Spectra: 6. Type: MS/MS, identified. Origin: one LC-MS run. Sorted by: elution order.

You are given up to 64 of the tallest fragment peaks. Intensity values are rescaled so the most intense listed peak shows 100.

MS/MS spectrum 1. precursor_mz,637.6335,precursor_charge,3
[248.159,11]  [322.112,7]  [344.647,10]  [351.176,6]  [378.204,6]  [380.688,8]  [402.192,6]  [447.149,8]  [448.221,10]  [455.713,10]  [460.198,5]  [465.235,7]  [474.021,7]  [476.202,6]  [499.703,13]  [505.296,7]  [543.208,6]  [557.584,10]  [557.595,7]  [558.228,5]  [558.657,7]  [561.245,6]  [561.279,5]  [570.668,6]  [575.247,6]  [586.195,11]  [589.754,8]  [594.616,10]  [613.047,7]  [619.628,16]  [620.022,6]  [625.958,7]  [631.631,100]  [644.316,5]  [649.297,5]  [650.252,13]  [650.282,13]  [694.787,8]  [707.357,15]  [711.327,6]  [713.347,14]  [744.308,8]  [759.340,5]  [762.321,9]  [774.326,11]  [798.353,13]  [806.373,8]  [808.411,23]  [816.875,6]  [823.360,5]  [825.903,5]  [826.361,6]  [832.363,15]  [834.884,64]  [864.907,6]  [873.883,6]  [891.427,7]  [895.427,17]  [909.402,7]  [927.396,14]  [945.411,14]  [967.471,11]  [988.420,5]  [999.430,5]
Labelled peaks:
248.159 y2
505.296 y4
707.357 y6
808.411 y7
895.427 y8
448.221 y8^2
649.297 y12^2
713.347 y13^2
806.373 y15^2
834.884 y16^2
891.427 y17^2
594.616 y17^3
945.411 b9
832.363 b16^2
826.361 y16-NH3^2
711.327 b7-H2O
798.353 b8-H2O
927.396 b9-H2O
999.430 b10-NH3
694.787 b14-H2O^2
759.340 b15-NH3^2
823.360 b16-H2O^2
873.883 b17-H2O^2
631.631 parent-H2O^3
Sequence: ELGGEKDSEASTSDKETK
Confidence: secure, 99%
Error: +1.8 ppm | Bonds covered: 11 of 17 | Protein: RRM domain-containing protein (DAPK24_009520, A0AAV5R013) | Residues whose order the peaks leave open: G4-E5, D7-E9, S13-D14, K15-E16, T17-K18

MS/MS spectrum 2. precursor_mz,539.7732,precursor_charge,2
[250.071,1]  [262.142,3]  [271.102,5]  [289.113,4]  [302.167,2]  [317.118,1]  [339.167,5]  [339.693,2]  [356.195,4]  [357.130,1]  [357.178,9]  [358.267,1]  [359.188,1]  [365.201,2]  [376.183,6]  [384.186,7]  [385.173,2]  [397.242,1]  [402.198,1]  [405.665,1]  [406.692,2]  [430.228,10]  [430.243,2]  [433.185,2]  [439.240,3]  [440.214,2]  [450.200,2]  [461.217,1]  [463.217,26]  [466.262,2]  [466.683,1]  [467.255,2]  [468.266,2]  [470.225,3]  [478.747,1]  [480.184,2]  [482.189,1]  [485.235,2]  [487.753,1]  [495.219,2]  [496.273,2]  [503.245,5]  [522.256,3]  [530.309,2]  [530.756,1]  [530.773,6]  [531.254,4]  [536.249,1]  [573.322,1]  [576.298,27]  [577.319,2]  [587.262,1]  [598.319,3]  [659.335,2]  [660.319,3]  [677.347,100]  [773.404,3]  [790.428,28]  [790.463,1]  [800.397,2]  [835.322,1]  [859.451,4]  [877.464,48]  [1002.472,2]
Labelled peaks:
262.142 y2
376.183 y3
463.217 y4
576.298 y5
677.347 y6
790.428 y7
877.464 y8
439.240 y8^2
289.113 b3
402.198 b4
503.245 b5
659.335 y6-H2O
660.319 y6-NH3
773.404 y7-NH3
859.451 y8-H2O
430.228 y8-H2O^2
271.102 b3-H2O
384.186 b4-H2O
385.173 b4-NH3
485.235 b5-H2O
598.319 b6-H2O
530.773 parent-H2O^2
531.254 parent-NH3^2
Sequence: SNSITISNDK
Confidence: secure, 99%
Error: +1.5 ppm | Bonds covered: 7 of 9 | Residues whose order the peaks leave open: S1-N2, D9-K10

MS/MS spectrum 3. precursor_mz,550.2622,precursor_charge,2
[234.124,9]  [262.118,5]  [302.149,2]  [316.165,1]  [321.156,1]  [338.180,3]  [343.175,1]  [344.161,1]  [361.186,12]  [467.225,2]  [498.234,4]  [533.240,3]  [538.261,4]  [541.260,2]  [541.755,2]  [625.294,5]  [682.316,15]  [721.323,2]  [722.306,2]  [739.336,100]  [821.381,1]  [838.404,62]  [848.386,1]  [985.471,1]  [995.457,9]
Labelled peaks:
338.180 y2
467.225 y3
538.261 y4
625.294 y5
682.316 y6
739.336 y7
838.404 y8
985.471 y9
262.118 b2
361.186 b3
321.156 y2-NH3
721.323 y7-H2O
722.306 y7-NH3
821.381 y8-NH3
343.175 b3-H2O
344.161 b3-NH3
234.124 a2
541.260 parent-H2O^2
Sequence: NFVGGSAEYR
Confidence: secure, 99%
Error: +0.4 ppm | Bonds covered: 8 of 9 | Protein: pectin lyase (DAPK24_024760, A0AAV5R335) | Residues whose order the peaks leave open: Y9-R10

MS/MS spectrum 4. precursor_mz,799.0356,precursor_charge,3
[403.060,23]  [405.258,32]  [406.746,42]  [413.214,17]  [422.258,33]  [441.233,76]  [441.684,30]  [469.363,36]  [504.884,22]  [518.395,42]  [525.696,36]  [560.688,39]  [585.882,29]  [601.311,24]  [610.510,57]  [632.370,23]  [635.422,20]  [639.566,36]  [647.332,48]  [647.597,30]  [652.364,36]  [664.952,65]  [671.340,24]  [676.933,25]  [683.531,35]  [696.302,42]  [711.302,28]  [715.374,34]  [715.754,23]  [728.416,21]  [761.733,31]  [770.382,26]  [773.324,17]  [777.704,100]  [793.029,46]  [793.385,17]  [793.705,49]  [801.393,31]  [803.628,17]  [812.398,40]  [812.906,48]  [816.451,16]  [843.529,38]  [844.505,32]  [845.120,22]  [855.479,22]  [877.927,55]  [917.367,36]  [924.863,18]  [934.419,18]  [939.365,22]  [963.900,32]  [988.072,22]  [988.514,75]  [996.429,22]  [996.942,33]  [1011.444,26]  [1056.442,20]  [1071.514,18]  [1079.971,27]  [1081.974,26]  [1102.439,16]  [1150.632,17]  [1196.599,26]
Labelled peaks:
816.451 y9
988.514 y11
1196.599 y13
647.332 y14^2
812.398 y17^2
1079.971 y21^2
1102.439 b9
996.429 b19^2
777.704 parent-CH4SO^3
793.029 parent-H2O^3
812.906 y17^2 isotope
Sequence: HVM(ox)C(cam)VESGWPHAGDANGVAVASK
Confidence: probable, 90%
Error: +0.2 ppm | Bonds covered: 7 of 22 | Protein: Family 17 glucosidase (DAPK24_045580, A0AAV5R9C2) | Residues whose order the peaks leave open: H1-V2, M3-E6, S7-W9, H11-A12, G13-D14, A15-A19, V20-K23

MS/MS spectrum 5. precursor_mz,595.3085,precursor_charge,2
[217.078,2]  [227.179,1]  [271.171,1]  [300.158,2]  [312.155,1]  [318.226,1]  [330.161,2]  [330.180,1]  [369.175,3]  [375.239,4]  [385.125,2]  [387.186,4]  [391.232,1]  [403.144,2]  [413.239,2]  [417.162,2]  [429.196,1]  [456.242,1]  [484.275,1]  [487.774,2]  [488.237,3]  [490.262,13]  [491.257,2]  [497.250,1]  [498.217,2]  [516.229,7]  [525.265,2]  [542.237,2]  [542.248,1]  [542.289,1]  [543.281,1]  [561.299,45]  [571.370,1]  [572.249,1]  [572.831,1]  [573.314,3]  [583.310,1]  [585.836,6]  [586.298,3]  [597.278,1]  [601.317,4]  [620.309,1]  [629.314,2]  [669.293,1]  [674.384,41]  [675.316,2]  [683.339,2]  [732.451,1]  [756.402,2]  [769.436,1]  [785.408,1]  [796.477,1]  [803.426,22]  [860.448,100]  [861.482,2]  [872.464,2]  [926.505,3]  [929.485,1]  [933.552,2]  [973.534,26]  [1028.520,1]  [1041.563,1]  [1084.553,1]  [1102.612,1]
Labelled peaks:
375.239 y3
490.262 y4
561.299 y5
674.384 y6
803.426 y7
860.448 y8
973.534 y9
387.186 b4
516.229 b5
629.314 b6
785.408 y7-H2O
312.155 b3-H2O
369.175 b4-H2O
498.217 b5-H2O
488.237 a5
601.317 a6
586.298 parent-H2O^2
300.158 int EIG
413.239 int IGEI
429.196 int EIGE
Sequence: SEIGEIADSIR
Confidence: secure, 99%
Error: +3.2 ppm | Bonds covered: 7 of 10 | Protein: Triosephosphate isomerase (DAPK24_016030, A0AAV5R236) | Residues whose order the peaks leave open: S1-E2, S9-R11

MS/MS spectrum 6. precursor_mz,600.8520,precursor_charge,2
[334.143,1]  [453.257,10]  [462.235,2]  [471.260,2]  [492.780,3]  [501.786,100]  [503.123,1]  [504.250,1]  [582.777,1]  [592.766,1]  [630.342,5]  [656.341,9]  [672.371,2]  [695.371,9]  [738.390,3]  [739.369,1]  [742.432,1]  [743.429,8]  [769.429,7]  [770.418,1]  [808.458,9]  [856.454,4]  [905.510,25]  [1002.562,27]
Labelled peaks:
695.371 y6
808.458 y7
905.510 y8
453.257 y8^2
1002.562 y9
501.786 y9^2
492.780 y9-H2O^2
462.235 int IYNA
471.260 int PPIY
656.341 int PPIYNA
672.371 int PIYNAI
Sequence: VVPPIYNAISK
Confidence: probable, 90%
Error: -1.6 ppm | Bonds covered: 4 of 10 | Protein: Aspartate protease (DAPK24_055610, A0AAV5RBY3) | Residues whose order the peaks leave open: Y6-K11

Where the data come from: Organisms in this study: Pichia kudriavzevii and Pichia kluyveri. The study examines the physiological strategies by which native Pichia yeasts antagonise the grey mould fungus Botrytis cinerea. Proteomes of Pichia kluyveri and Pichia kudriavzevii grown in mono-culture were profiled by label-free proteomics; only one run per species is deposited here. Digestion was done with trypsin. The instrument was timsTOF Pro.